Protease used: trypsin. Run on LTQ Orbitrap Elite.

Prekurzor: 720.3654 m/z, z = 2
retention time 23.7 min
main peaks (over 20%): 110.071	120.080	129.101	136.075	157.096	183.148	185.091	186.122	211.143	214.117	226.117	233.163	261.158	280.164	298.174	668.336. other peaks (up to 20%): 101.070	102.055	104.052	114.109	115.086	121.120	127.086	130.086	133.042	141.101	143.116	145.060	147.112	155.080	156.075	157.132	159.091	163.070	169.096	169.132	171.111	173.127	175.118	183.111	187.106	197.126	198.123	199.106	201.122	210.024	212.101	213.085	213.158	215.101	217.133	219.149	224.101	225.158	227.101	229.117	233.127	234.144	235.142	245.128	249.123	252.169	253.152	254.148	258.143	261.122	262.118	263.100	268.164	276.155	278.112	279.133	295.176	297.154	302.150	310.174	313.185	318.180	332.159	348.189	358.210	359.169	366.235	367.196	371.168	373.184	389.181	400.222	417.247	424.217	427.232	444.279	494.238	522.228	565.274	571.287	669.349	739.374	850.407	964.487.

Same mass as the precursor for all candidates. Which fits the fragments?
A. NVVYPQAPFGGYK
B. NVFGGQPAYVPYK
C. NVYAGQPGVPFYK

A, i.e. NVVYPQAPFGGYK. b and y ions matched to peaks: 10 for A, 4 for B and 3 for C.

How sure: very high
Matched peaks: 147.112 = y1 | 310.174 = y2 | 367.196 = y3 | 424.217 = y4 | 571.287 = y5 | 668.336 = y6 | 739.374 = y7 | 964.487 = y9 | 214.117 = b2 | 313.185 = b3 | 129.101 = y1-H2O | 130.086 = y1-NH3 | 850.407 = y8-NH3 | 295.176 = b3-H2O | 186.122 = a2 | 262.118 = internal-FGG | 278.112 = internal-GGY | 297.154 = internal-PQA | 302.150 = internal-PFG | 359.169 = internal-PFGG | 373.184 = internal-APFG | 389.181 = internal-YPQ | 522.228 = internal-PFGGY | 101.070 = imm Q | 120.080 = imm F | 136.075 = imm Y